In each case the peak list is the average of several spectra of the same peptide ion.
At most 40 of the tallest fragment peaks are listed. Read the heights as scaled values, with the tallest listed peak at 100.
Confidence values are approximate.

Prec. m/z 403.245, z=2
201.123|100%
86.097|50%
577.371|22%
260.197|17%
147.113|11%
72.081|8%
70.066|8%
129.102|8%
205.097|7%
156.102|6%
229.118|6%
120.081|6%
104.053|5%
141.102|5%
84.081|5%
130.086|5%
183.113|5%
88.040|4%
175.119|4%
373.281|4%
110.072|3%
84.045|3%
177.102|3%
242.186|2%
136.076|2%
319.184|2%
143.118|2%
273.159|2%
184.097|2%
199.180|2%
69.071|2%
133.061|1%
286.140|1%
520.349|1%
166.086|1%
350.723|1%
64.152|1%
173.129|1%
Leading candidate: DIGFILK (firm)
Formula: C39H64N8O10 | Share of listed intensity explained: 79% | Organism: Escherichia coli | Residues the ladder does not order: D1-I2
Peaks accounted for: 84.081 [immonium K-NH3], 86.097 [immonium L/I], 88.040 [a1], 120.081 [immonium F], 129.102 [y1-H2O], 130.086 [y1-NH3], 147.113 [y1], 177.102 [internal GF-CO], 201.123 [a2], 205.097 [internal GF], 229.118 [b2], 242.186 [y2-H2O], 260.197 [y2], 286.140 [b3], 373.281 [y3], 520.349 [y4], 577.371 [y5]

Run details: Species of origin: Escherichia coli. Fragmented using HCD.